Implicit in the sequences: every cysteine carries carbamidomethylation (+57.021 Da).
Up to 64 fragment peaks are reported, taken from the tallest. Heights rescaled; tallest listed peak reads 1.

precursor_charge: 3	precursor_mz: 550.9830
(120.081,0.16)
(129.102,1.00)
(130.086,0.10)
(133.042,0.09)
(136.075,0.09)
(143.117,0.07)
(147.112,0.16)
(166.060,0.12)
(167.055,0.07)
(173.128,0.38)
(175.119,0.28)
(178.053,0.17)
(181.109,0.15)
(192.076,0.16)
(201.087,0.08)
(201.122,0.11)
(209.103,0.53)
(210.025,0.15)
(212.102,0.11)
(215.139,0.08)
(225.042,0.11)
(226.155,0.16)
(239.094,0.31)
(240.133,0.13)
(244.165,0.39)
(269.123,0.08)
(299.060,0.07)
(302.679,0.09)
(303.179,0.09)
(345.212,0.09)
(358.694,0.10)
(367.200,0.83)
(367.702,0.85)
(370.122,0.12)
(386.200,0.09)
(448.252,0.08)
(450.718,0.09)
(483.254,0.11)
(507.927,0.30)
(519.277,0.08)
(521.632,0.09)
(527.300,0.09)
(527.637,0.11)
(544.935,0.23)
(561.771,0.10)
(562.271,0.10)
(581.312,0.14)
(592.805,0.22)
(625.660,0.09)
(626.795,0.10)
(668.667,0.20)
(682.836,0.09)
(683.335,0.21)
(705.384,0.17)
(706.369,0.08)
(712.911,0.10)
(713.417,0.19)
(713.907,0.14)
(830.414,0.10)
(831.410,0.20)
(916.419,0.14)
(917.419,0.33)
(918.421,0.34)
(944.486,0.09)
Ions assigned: 129.102 y1-H2O | 209.103 b2 | 244.165 y2 | 713.417 y12-NH3++ | 120.081 imm(F) | 226.155 y2-H2O | 147.112 y1 | 181.109 a2 | 581.312 b10-NH3++ | 527.637 y13+++ iso1 | 130.086 y1-NH3 | 712.911 y12-H2O++ | 527.300 y13+++ | 345.212 y3
Candidates:
  AHQEKPNFIIKTPK	probable, 90%
Calculated monoisotopic mass: 1649.9253 Da | Backbone bonds with an ion: 5 of 13 | Protein match: Histidine--tRNA ligase, mitochondrial (HARS2, P49590) | Position in protein: 48-61 | Taxon: Homo sapiens | Observed mass: 1649.927 Da | Stretches of unproven order: Q3-K11

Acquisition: Species in the dataset: Homo sapiens and Mus musculus. Proteins were subjected to digestion with trypsin. MS used: Q Exactive.